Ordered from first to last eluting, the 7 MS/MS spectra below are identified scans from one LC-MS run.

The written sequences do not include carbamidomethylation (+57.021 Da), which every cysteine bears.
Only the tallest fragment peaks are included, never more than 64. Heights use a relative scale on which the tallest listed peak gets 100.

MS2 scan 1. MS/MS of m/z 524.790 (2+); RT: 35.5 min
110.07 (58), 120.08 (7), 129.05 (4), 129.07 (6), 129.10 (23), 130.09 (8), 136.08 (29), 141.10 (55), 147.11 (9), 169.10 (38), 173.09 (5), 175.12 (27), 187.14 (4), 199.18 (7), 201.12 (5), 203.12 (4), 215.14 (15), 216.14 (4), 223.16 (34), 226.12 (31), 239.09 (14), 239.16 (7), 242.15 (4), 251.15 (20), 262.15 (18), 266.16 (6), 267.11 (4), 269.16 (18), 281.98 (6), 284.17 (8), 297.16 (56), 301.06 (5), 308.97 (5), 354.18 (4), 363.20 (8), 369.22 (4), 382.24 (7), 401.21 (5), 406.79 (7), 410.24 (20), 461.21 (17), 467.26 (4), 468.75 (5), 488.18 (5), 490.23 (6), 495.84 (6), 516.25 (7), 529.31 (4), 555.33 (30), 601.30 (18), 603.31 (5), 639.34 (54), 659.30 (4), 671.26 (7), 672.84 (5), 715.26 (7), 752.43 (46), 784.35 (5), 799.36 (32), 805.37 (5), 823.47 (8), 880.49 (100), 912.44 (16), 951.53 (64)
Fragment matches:
175.12 → y(1)
262.15 → y(2)
363.20 → y(3)
639.34 → y(5)
752.43 → y(6)
823.47 → y(7)
880.49 → y(8)
951.53 → y(9)
169.10 → b(2)
226.12 → b(3)
297.16 → b(4)
410.24 → b(5)
467.26 → y(9)-H2O 2+
141.10 → a(2)
269.16 → a(4)
382.24 → a(5)
129.07 → internal AG
242.15 → internal GAI
136.08 → imm Y
Possible identities: {"PAGAIIYTSR": "90%"}
Theoretical neutral mass: 1047.5713 Da | Intensity explained: 56% | Backbone bonds with an ion: 8 of 9 | Taxon: Homo sapiens | Measured neutral mass: 1047.565 Da

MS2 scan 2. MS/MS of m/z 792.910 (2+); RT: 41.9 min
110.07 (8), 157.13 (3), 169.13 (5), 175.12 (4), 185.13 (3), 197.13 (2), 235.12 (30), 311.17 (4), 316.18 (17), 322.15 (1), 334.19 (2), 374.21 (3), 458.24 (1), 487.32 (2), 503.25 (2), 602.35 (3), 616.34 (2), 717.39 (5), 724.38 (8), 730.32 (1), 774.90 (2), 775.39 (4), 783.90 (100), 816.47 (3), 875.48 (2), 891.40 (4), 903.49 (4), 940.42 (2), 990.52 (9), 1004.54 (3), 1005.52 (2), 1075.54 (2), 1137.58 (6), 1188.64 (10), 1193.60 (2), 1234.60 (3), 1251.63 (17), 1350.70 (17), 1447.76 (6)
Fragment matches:
175.12 → y(1)
374.21 → y(3)
503.25 → y(4)
616.34 → y(5)
717.39 → y(6)
903.49 → y(8)
990.52 → y(9)
1137.58 → y(10)
1251.63 → y(11)
1350.70 → y(12)
1447.76 → y(13)
724.38 → y(13) 2+
235.12 → b(2)
334.19 → b(3)
1234.60 → y(11)-NH3
316.18 → b(3)-H2O
1193.60 → b(11)-H2O
783.90 → precursor-H2O 2+
169.13 → internal PV-CO
197.13 → internal PV
311.17 → internal PVN
110.07 → imm H
Possible identities: {"HPVNFSSVTLEQAR": "99%"}
Theoretical neutral mass: 1583.8056 Da | Intensity explained: 84% | Backbone bonds with an ion: 11 of 13 | Taxon: Homo sapiens | Measured neutral mass: 1583.805 Da

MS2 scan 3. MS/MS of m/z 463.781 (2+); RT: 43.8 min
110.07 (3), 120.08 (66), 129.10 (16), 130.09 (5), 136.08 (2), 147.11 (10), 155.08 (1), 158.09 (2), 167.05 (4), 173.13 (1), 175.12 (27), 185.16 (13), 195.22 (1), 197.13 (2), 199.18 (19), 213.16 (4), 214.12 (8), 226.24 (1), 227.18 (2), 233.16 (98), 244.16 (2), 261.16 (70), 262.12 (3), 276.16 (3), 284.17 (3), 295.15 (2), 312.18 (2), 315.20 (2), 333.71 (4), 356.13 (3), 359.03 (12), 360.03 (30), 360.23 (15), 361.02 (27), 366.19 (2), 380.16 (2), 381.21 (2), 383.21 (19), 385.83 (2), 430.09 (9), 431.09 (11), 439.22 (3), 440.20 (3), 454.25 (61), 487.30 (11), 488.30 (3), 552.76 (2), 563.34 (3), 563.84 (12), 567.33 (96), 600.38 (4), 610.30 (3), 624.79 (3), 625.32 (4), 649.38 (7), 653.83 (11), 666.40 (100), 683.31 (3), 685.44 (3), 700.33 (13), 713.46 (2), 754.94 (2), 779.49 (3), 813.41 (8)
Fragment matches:
175.12 → y(1)
312.18 → y(2)
383.21 → y(3)
454.25 → y(4)
567.33 → y(5)
284.17 → y(5) 2+
666.40 → y(6)
333.71 → y(6) 2+
779.49 → y(7)
261.16 → b(2)
360.23 → b(3)
158.09 → y(1)-NH3
295.15 → y(2)-NH3
366.19 → y(3)-NH3
649.38 → y(6)-NH3
233.16 → a(2)
185.16 → internal LV-CO
213.16 → internal LV
110.07 → imm H
120.08 → imm F
Possible identities: {"FLVLAAHR": "99%"}
Theoretical neutral mass: 925.5498 Da | Intensity explained: 69% | Backbone bonds with an ion: 7 of 7 | Taxon: Homo sapiens | Measured neutral mass: 925.547 Da

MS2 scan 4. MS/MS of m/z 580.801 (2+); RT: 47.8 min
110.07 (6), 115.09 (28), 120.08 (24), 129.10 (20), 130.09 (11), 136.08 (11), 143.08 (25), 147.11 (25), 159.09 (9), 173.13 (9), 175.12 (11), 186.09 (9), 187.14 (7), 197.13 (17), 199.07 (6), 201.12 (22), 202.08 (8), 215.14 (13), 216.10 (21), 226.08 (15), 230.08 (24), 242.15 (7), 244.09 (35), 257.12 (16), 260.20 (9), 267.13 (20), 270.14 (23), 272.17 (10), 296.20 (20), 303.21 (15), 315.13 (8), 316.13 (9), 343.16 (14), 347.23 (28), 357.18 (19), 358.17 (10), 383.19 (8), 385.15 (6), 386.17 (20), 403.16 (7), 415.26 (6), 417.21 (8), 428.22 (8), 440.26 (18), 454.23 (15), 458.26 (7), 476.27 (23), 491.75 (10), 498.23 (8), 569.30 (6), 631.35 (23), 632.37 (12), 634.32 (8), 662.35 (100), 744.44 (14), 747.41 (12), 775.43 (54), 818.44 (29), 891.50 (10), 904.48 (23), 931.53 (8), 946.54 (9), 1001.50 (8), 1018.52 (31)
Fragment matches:
147.11 → y(1)
260.20 → y(2)
347.23 → y(3)
476.27 → y(4)
662.35 → y(5)
775.43 → y(6)
904.48 → y(7)
1018.52 → y(8)
143.08 → b(2)
257.12 → b(3)
386.17 → b(4)
129.10 → y(1)-H2O
130.09 → y(1)-NH3
458.26 → y(4)-H2O
1001.50 → y(8)-NH3
115.09 → a(2)
358.17 → a(4)
315.13 → internal ANE
357.18 → internal NEI
385.15 → internal WES-H2O
403.16 → internal WES
428.22 → internal ANEI
159.09 → imm W
Possible identities: {"AANEIWESIK": "99%"}
Theoretical neutral mass: 1159.5873 Da | Intensity explained: 47% | Backbone bonds with an ion: 8 of 9 | Taxon: Homo sapiens | Measured neutral mass: 1159.587 Da

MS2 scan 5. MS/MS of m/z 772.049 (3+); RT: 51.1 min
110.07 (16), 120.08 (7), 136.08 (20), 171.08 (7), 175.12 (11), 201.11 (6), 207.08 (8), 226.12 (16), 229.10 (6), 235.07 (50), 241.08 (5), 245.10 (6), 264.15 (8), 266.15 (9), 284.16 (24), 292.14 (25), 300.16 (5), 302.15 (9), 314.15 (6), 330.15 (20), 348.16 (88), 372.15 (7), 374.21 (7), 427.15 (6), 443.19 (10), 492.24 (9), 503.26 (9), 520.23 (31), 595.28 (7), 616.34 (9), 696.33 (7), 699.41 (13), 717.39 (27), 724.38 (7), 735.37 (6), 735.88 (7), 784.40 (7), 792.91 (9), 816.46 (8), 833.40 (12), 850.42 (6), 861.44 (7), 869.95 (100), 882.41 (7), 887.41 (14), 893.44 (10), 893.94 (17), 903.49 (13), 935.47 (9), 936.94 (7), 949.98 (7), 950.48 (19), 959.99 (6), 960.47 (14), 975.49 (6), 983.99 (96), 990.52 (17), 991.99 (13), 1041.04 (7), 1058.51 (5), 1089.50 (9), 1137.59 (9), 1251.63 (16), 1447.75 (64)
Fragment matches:
175.12 → y(1)
374.21 → y(3)
503.26 → y(4)
616.34 → y(5)
717.39 → y(6)
816.46 → y(7)
903.49 → y(8)
990.52 → y(9)
1137.59 → y(10)
1251.63 → y(11)
1447.75 → y(13)
724.38 → y(13) 2+
792.91 → y(14) 2+
869.95 → y(16) 2+
935.47 → y(17) 2+
983.99 → y(18) 2+
235.07 → b(2)
348.16 → b(3)
784.40 → y(14)-NH3 2+
861.44 → y(16)-NH3 2+
975.49 → y(18)-NH3 2+
171.08 → b(2)-CH4SO
284.16 → b(3)-CH4SO
330.15 → b(3)-H2O
207.08 → a(2)
201.11 → internal PM-CO
229.10 → internal PM
292.14 → internal PGH
520.23 → internal PMPGH
110.07 → imm H
120.08 → imm F
Possible identities: {"M(ox)SIPMPGHPVNFSSVTLEQAR": "99%"}
Theoretical neutral mass: 2313.1246 Da | Intensity explained: 70% | Backbone bonds with an ion: 16 of 20 | Taxon: Homo sapiens | Measured neutral mass: 2313.125 Da

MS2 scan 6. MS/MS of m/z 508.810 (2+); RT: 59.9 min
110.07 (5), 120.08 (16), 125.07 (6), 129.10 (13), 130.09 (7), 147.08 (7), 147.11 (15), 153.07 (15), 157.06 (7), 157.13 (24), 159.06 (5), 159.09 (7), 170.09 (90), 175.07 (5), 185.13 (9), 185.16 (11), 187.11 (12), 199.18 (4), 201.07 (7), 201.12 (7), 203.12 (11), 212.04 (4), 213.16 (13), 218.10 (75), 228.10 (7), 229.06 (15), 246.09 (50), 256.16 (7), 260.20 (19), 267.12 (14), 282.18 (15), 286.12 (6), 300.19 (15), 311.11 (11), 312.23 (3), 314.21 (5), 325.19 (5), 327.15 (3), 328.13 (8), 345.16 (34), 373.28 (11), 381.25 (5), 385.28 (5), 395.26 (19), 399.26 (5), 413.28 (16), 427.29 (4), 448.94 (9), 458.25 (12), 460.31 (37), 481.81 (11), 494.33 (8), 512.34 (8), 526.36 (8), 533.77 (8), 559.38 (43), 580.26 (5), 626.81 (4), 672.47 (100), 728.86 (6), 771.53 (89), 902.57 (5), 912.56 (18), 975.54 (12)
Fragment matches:
147.11 → y(1)
260.20 → y(2)
373.28 → y(3)
460.31 → y(4)
559.38 → y(5)
672.47 → y(6)
771.53 → y(7)
902.57 → y(8)
246.09 → b(2)
345.16 → b(3)
458.25 → b(4)
129.10 → y(1)-H2O
130.09 → y(1)-NH3
229.06 → b(2)-NH3
327.15 → b(3)-H2O
328.13 → b(3)-NH3
218.10 → a(2)
185.16 → internal VL-CO
187.11 → internal VS
201.12 → internal SL
213.16 → internal VL
282.18 → internal LVS-H2O
300.19 → internal LVS
312.23 → internal VLV
314.21 → internal SLL
399.26 → internal VLVS
413.28 → internal LVSL
Possible identities: {"NMVLVSLLK": "99%"}
Theoretical neutral mass: 1015.6100 Da | Intensity explained: 61% | Backbone bonds with an ion: 8 of 8 | Taxon: Homo sapiens | Measured neutral mass: 1015.605 Da

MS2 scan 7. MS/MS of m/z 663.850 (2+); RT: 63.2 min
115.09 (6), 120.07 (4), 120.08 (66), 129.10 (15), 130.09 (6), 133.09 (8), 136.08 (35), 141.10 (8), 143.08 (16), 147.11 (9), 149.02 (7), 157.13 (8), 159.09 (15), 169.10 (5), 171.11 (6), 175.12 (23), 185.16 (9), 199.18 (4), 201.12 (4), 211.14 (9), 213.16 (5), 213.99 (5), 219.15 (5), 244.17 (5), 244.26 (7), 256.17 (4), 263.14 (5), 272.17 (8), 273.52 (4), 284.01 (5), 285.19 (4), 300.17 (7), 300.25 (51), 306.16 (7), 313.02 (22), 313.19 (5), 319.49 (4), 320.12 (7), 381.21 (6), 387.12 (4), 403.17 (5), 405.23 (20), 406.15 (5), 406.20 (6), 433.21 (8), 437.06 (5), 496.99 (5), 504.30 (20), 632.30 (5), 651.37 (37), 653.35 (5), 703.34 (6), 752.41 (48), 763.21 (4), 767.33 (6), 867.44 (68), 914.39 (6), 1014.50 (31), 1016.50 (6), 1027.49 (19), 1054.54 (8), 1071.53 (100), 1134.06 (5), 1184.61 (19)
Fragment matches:
175.12 → y(1)
306.16 → y(2)
405.23 → y(3)
504.30 → y(4)
651.37 → y(5)
752.41 → y(6)
867.44 → y(7)
1014.50 → y(8)
1071.53 → y(9)
1184.61 → y(10)
143.08 → b(2)
256.17 → b(3)
313.19 → b(4)
115.09 → a(2)
285.19 → a(4)
171.11 → internal LG
320.12 → internal GFD
433.21 → internal LGFD
120.08 → imm F
Possible identities: {"AALGFDTFVVMR": "99%"}
Theoretical neutral mass: 1325.6802 Da | Intensity explained: 56% | Backbone bonds with an ion: 10 of 11 | Taxon: Homo sapiens | Measured neutral mass: 1325.685 Da

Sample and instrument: The biological source of the sample is Homo sapiens. MS2 fragmentation method: HCD.